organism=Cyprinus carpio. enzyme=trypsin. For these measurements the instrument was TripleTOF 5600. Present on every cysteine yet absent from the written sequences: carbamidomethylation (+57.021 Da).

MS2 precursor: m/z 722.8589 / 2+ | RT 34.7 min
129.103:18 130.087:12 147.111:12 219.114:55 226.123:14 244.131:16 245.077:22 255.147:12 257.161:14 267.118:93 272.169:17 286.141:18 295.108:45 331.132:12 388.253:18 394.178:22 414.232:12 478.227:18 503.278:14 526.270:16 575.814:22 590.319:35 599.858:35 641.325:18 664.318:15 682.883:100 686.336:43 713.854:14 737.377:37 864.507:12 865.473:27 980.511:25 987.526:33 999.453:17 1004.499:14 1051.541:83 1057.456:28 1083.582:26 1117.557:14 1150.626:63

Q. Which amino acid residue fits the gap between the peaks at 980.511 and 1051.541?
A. Difference 71.030, in line with alanine (A) (residue mass 71.037).

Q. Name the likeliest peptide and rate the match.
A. YMVADKFSDLQK (99%)

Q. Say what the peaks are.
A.
m/z 129.103: y1-18
m/z 130.087: y1-17
m/z 147.111: y1
m/z 257.161: y2-18
m/z 267.118: a2
m/z 286.141: VAD internal
m/z 295.108: b2
m/z 388.253: y3
m/z 394.178: b3
m/z 414.232: VADK internal
m/z 478.227: DKFS internal
m/z 503.278: y4
m/z 526.270: y9(2+)
m/z 575.814: y10(2+)
m/z 590.319: y5
m/z 641.325: y11(2+)
m/z 713.854: p-18(2+)
m/z 737.377: y6
m/z 865.473: y7
m/z 980.511: y8
m/z 1051.541: y9
m/z 1057.456: b9
m/z 1150.626: y10

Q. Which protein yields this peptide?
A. Protein phosphatase 2, regulatory subunit A, beta a (A0A8C2E5J5), residues 273 to 284; the same sequence is also encoded elsewhere (other genes: 9).

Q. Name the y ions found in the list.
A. y1, y3, y4, y5, y6, y7, y8, y9, y10 and y11.